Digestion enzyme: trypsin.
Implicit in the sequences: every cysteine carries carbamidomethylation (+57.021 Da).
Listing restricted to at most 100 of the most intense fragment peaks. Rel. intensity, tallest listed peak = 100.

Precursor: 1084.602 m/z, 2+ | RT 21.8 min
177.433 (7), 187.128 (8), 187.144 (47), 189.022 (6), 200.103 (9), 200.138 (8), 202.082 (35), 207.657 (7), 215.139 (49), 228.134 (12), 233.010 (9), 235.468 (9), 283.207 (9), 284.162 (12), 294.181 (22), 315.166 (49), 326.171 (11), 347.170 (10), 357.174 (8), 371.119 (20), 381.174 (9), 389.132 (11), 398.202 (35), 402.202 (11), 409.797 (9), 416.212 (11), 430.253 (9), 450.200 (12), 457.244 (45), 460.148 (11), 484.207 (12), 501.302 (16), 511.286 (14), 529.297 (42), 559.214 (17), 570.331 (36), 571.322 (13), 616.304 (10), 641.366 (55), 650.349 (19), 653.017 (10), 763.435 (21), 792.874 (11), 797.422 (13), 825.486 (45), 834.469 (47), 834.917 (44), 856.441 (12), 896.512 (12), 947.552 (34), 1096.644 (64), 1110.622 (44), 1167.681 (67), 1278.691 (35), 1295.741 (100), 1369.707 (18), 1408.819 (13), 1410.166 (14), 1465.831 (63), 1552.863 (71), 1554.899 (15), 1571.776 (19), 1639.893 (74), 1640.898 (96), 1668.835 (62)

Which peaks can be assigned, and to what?
mz,ion
294.181,y2 +FK
457.244,y3 +Y
570.331,y4 +L
641.366,y5 +A
825.486,y7 +AL
1096.644,y10 +SAL
1167.681,y11 +A
1295.741,y12 +Q
1408.819,y13 +I
1465.831,y14 +G
1552.863,y15 +S
1639.893,y16 +S
215.139,b2 +TI
416.212,b4 +SN
529.297,b5 +L
1278.691,y12-NH3
284.162,b3-H2O
398.202,b4-H2O
511.286,b5-H2O
856.441,b9-NH3
187.144,a2
501.302,a5
200.103,QA internal
200.138,NL-CO internal
202.082,SN internal
228.134,NL internal
315.166,ISN internal
1640.898,y16 isotope

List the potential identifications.
1) TISNLSSGIQASALALALYFK, probability 99%

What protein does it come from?
Coenzyme A biosynthesis bifunctional protein CoaBC (coaBC, O25512, Helicobacter pylori), residues 223 to 243.

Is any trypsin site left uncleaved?
No missed sites.

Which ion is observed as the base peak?
Ion: y12. m/z: 1295.741. Corresponds to the last 12 residues (QASALALALYFK), charge 1+.

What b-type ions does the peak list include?
b2, b4 and b5.